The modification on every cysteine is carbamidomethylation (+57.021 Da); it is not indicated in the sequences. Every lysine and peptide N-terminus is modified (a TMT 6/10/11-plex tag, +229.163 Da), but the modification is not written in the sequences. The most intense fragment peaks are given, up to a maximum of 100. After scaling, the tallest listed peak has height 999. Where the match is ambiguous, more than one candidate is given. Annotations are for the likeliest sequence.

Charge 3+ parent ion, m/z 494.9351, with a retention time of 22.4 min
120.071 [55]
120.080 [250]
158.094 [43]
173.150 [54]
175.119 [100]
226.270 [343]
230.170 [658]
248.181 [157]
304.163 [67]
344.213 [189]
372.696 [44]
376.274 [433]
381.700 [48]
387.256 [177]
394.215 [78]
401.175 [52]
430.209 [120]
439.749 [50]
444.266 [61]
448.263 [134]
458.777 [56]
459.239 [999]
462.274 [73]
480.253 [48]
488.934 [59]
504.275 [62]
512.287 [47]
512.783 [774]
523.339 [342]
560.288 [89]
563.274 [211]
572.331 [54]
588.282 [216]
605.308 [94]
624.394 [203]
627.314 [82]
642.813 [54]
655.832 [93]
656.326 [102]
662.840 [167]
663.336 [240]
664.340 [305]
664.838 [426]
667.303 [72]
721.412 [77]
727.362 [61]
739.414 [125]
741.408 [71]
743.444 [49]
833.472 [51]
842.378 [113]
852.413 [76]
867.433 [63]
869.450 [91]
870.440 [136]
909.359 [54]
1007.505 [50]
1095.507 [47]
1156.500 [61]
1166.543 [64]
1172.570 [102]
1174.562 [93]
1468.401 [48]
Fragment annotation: immonium F at 120.080, cleaved tag at 230.170, b1 at 344.213, b4(2+) at 372.696, y1 at 376.274, internal-DER at 401.175, b5(2+) at 430.209, y5-NH3(2+) at 439.749, y5(2+) at 448.263, b2 at 459.239, prec-H2O(3+) at 488.934, y6-NH3(2+) at 504.275, y6(2+) at 512.783, y2 at 523.339, a3 at 560.288, b3 at 588.282, y3 at 624.394, y4-H2O at 721.412, b4-NH3 at 727.362, y4 at 739.414, b5-NH3 at 842.378
Suggested sequence: NDERDTFK, probability 0.99
PTMs: only the fixed ones
Monoisotopic mass: 1481.7880 Da
Precursor error: -3.1 ppm
Bond coverage: 7 of 7
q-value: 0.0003
Protein match: Prolyl 4-hydroxylase subunit alpha-2 (P4HA2, O15460)
Protein's organism: Homo sapiens
Measured neutral mass: 1481.783 Da
Order taken from the database: none

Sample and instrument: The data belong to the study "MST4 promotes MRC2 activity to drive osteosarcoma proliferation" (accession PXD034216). Species of origin: Homo sapiens. Experimental condition: strain: SaOS-2; material: osteosarcoma cells; tmt mix: MST4 overexpression and empty vector control, three replicates each. Peptides were generated by digestion with trypsin. Recorded with HCD fragmentation (instrument: Orbitrap Fusion).